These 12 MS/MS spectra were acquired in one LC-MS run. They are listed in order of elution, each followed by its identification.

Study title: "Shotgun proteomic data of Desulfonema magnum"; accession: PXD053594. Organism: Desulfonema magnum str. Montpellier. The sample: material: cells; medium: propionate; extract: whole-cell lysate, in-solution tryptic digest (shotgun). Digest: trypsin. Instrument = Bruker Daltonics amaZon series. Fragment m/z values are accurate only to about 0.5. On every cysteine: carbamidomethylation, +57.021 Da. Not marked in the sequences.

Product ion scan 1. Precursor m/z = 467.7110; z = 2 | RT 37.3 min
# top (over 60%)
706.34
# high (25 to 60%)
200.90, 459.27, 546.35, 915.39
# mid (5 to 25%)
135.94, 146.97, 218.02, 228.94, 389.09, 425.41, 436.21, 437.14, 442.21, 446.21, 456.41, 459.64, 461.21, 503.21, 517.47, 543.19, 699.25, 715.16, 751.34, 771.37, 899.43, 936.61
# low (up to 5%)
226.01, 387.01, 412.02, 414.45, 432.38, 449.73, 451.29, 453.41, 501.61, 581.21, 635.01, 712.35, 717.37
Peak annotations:
y1 +K	146.97
y2 +A	218.02
y4 +DV	432.38
y5 +N	546.35
y6 +C	706.34
b2 +DL	228.94
b3 +C	389.09
b4 +N	503.21
b6 +DV	717.37
b6-H2O	699.25
b7-NH3	771.37
a2	200.90
p-NH3++	459.64
Peptide matches:
  DLCNDVAK: 99%
Chemical formula: C37H63N11O15S
Measured neutral mass: 933.407 Da
Residues whose order the peaks leave open: D1-L2, D5-V6

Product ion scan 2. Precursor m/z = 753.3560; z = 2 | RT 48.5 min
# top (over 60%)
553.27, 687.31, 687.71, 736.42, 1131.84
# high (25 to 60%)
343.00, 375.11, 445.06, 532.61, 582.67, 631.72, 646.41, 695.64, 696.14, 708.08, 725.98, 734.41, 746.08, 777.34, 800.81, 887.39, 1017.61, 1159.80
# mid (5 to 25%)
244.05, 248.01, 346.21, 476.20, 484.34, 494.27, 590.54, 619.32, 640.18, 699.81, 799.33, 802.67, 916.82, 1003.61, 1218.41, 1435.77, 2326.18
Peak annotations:
y3 +SLR	375.11
y5 +HQ	640.18
y7 +SC	887.39
y9++ +FE	582.67
y10++ +V	631.72
y11++ +Q	696.14
b2 +DQ	244.05
b3 +V	343.00
b5 +FE	619.32
b8 +SCH	1003.61
b10 +QS	1218.41
Peptide matches:
  DQVFESCHQSLR: 99%
Chemical formula: C62H96N20O22S
Measured neutral mass: 1504.697 Da
Residues whose order the peaks leave open: F4-E5, S6-C7, L11-R12

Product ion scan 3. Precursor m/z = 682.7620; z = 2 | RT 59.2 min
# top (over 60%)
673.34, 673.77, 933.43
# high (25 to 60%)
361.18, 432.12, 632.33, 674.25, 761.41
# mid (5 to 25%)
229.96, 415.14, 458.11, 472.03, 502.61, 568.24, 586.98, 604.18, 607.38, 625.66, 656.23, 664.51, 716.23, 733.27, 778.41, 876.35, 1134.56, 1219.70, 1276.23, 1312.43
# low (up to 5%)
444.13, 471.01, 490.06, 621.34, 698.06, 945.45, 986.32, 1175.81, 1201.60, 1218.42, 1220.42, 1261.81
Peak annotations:
y5	632.33
y6 +E	761.41
y7 +D	876.35
y8 +G	933.43
y9++ +A	502.61
y10++ +M	568.24
y11++ +D	625.66
b2 +ND	229.96
b3 +M	361.18
b4 +A	432.12
b6 +GD	604.18
b7 +E	733.27
b9 +PD	945.45
b11 +SW	1218.42
y9-H2O	986.32
b4-NH3	415.14
b5-NH3	472.03
b7-NH3	716.23
p-H2O++	673.77
Peptide matches:
  NDMAGDEPDSWK: 99%
Chemical formula: C56H81N15O23S
Measured neutral mass: 1363.509 Da
Residues whose order the peaks leave open: P8-D9, S10-W11

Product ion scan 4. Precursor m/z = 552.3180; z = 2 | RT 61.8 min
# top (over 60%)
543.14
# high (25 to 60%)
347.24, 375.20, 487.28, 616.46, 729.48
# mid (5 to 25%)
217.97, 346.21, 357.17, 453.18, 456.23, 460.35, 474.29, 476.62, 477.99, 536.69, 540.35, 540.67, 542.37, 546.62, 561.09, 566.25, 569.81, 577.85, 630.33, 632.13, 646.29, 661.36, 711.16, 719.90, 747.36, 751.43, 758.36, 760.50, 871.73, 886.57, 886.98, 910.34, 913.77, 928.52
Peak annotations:
y4	346.21
y5 +Q	474.29
y7 +AA	616.46
y8 +L	729.48
b4	375.20
b7 +LAA	630.33
b8 +Q	758.36
b10 +GA	886.57
y5-H2O	456.23
b4-H2O	357.17
a4	347.24
a5	460.35
p-H2O++	543.14
Peptide matches:
  FAGVLAAQGAAK: 90%
Chemical formula: C50H82N14O14
Measured neutral mass: 1102.621 Da
Residues whose order the peaks leave open: F1-V4, G9-A10, A11-K12

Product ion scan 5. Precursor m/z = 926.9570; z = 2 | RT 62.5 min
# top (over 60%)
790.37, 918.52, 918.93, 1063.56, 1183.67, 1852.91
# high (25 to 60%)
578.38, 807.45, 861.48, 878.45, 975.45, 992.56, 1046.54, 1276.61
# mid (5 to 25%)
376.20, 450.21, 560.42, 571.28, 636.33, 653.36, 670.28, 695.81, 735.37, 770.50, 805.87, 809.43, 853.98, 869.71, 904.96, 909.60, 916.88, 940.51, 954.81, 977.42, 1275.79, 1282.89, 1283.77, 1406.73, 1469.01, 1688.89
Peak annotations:
y3 +TQK	376.20
y5 +MA	578.38
y7 +PD	790.37
y8 +A	861.48
y9 +N	975.45
y10 +A	1046.54
y11 +H	1183.67
y12 +V	1282.89
y13 +W	1469.01
y14++ +A	770.50
y15++ +A	805.87
b5	571.28
b6 +V	670.28
b7 +H	807.45
b8 +A	878.45
b9 +N	992.56
b10 +A	1063.56
b12 +PD	1275.79
b13 +M	1406.73
b16++ +ATQ	853.98
y5-H2O	560.42
b6-NH3	653.36
b16-H2O	1688.89
p-NH3++	918.93
y12 isotope	1283.77
Peptide matches:
  NQAAWVHANAPDMATQK: 99%
Chemical formula: C79H121N25O25S
Measured neutral mass: 1851.899 Da
Residues whose order the peaks leave open: N1-Q2, P11-D12, T15-Q16

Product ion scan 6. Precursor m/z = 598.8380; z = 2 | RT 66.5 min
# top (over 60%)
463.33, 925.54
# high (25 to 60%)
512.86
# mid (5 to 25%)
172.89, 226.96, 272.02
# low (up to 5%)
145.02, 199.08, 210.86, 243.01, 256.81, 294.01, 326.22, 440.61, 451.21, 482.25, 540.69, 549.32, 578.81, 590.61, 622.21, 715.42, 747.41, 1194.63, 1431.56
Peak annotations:
y6	715.42
y8 +PI	925.54
y8++	463.33
y9++ +V	512.86
b2 +TA	172.89
b3 +V	272.02
b5 +PI	482.25
a2	145.02
p-NH3++	590.61
Peptide matches:
  TAVPIDPEVQK: 90%
Chemical formula: C53H89N13O18
Measured neutral mass: 1195.661 Da
Residues whose order the peaks leave open: T1-A2, P4-I5, D6-K11

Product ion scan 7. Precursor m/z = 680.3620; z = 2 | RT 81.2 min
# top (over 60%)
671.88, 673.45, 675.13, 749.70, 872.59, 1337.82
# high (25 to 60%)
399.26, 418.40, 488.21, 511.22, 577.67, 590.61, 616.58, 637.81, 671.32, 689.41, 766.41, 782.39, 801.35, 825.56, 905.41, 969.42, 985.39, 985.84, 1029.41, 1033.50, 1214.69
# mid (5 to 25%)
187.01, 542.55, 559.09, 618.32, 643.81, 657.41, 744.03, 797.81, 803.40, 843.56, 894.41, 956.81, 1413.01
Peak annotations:
y4	418.40
y6 +VV	616.58
y7 +G	673.45
y8 +Q	801.35
y9 +A	872.59
y10 +L	985.84
b4	488.21
b5 +A	559.09
b8 +QGV	843.56
b8-H2O	825.56
p-H2O++	671.32
Peptide matches:
  CDVLAQGVVEAAK: 99%
Chemical formula: C57H98N16O20S
Measured neutral mass: 1358.709 Da
Residues whose order the peaks leave open: C1-V3, E10-K13

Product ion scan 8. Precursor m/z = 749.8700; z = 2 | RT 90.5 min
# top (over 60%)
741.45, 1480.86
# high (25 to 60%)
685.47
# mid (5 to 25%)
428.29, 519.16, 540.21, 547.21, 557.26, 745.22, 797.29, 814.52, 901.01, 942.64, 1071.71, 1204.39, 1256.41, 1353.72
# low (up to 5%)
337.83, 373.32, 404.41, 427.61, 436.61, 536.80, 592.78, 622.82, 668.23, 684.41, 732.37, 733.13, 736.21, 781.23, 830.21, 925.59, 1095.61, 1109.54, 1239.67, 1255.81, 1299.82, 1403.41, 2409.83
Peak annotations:
y3 +LLK	373.32
y6 +PQS	685.47
y7 +E	814.52
y8 +Q	942.64
y9 +E	1071.71
y10++ +L	592.78
y11 +A	1255.81
b4	428.29
b5 +E	557.26
b11	1239.67
y8-NH3	925.59
y12-NH3	1353.72
b5-NH3	540.21
b6-NH3	668.23
b7-NH3	797.29
b10-NH3	1109.54
Peptide matches:
  QDALEQEPQSLLK: 99%
Chemical formula: C64H107N17O24
Measured neutral mass: 1497.725 Da
Residues whose order the peaks leave open: Q1-D2, P8-S10, L12-K13

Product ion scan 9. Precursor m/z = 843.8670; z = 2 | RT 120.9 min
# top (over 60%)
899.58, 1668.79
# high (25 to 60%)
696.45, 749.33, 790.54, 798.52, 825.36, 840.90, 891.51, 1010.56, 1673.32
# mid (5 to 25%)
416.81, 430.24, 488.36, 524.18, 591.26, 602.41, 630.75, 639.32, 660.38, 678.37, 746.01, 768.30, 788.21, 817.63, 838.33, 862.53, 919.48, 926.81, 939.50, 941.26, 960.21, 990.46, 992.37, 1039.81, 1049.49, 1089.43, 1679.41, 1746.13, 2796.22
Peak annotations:
y4	524.18
y5 +D	639.32
y6 +E	768.30
y7 +G	825.36
b6	749.33
b7 +L	862.53
b8 +G	919.48
y9-H2O	1049.49
b5-H2O	602.41
a8	891.51
Peptide matches:
  TEIFEELGEDYADR: 90%
Chemical formula: C73H107N17O29
Measured neutral mass: 1685.719 Da
Residues whose order the peaks leave open: T1-E6, Y11-R14

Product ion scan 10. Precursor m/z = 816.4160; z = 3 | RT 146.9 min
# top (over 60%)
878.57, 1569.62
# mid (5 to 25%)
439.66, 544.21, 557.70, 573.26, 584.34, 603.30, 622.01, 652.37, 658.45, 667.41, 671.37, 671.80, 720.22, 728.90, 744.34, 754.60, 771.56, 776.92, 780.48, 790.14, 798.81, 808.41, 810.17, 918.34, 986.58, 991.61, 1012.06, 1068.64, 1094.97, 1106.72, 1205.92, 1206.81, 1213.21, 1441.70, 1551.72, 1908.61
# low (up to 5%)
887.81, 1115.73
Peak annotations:
y8	878.57
y8++	439.66
y9 +I	991.61
y10 +D	1106.72
y11++ +V	603.30
y12++ +Q	667.41
b8	918.34
b10++ +PV	557.70
b11++ +Q	622.01
b12++ +V	671.37
b13++ +D	728.90
b14 +I	1569.62
b20++	1094.97
y12-H2O++	658.45
b14-H2O	1551.72
b19-H2O++	1012.06
a5	544.21
b13-H2O++ or b13-NH3++	720.22
Peptide matches:
  KPSCVEGCPVQVDIPGFIGFIK: 90%
Chemical formula: C111H175N27O31S2
Measured neutral mass: 2446.226 Da
Residues whose order the peaks leave open: K1-C8, P9-V10, P15-F20, I21-K22

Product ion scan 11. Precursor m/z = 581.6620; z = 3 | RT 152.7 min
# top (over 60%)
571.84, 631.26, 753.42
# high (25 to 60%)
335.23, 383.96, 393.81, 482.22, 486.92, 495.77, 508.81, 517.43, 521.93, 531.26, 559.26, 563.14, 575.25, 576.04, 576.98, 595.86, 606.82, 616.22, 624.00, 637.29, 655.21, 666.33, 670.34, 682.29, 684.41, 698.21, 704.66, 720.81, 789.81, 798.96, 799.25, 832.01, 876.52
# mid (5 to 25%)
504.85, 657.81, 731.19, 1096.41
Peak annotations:
y3 +GMK	335.23
y4 +F	482.22
y6 +EA	682.29
y7 +A	753.42
b9++	495.77
b10++ +A	531.26
b11++ +E	595.86
b12++ +A	631.26
b15++ +FGM	799.25
b9-H2O++	486.92
p-H2O+++	576.04
Peptide matches:
  ILHILTADIAEAFGMK: 90%
Chemical formula: C80H131N19O22S
Measured neutral mass: 1741.964 Da
Residues whose order the peaks leave open: I1-I9, G14-M15

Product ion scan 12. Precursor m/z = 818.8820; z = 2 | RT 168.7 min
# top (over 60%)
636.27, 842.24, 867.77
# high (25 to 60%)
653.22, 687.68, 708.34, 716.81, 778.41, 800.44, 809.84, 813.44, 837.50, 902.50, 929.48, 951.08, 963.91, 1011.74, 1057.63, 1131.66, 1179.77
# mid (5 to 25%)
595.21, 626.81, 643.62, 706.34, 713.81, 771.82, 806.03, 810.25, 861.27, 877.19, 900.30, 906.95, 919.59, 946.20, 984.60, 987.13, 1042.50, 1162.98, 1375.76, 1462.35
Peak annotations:
y5	653.22
y6 +F	800.44
y7 +E	929.48
y8 +L	1042.50
b5	595.21
b7 +LE	837.50
b8 +F	984.60
b9 +F	1131.66
b11 +DE	1375.76
p-H2O++	809.84
Peptide matches:
  GFYQVLEFFDESR: 99%
Chemical formula: C77H105N17O23
Measured neutral mass: 1635.749 Da
Residues whose order the peaks leave open: G1-V5, D10-E11, S12-R13